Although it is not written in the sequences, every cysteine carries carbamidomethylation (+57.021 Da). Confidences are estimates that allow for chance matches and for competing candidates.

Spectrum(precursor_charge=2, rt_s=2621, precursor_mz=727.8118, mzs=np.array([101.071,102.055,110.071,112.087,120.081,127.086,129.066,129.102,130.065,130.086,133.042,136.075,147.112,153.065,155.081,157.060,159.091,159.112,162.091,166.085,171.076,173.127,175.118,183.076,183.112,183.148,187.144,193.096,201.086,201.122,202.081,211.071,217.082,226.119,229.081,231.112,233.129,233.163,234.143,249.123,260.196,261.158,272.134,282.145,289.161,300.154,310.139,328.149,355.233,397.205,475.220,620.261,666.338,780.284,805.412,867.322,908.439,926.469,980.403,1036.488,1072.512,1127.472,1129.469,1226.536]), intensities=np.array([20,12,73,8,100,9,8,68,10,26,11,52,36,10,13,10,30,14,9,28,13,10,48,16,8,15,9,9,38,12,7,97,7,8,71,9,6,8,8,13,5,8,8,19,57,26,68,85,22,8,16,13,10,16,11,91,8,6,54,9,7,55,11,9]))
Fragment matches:
m/z 102.055: imm(E)
m/z 112.087: imm(R-NH3)
m/z 120.081: imm(F)
m/z 133.042: imm(C(cam))
m/z 173.127: int(LS-CO)
m/z 175.118: y1
m/z 183.112: int(LS-H2O)
m/z 201.086: a2
m/z 201.122: int(LS)
m/z 211.071: b2-H2O
m/z 217.082: int(SE)
m/z 229.081: b2
m/z 233.163: int(FL-CO)
m/z 261.158: int(FL)
m/z 272.134: y2-NH3
m/z 289.161: y2
m/z 300.154: a3
m/z 310.139: b3-H2O
m/z 328.149: b3
m/z 475.220: b4
m/z 620.261: y5
m/z 780.284: y6
m/z 867.322: y7
m/z 980.403: y8
m/z 1127.472: y9
m/z 1226.536: y10
Candidate sequences:
- (+26.02)-DSVFLSCSEDNR (85%)
Modified residues: an acetaldehyde adduct on the N-terminus
Theoretical neutral mass: 1453.6144 Da
Error: -3.6 ppm
Protein's organism: Homo sapiens
Neutral mass: 1453.609 Da

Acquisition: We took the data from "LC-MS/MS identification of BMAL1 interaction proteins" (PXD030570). The origin of the sample is Homo sapiens. For digestion, trypsin was used. Measured on Q Exactive (HCD).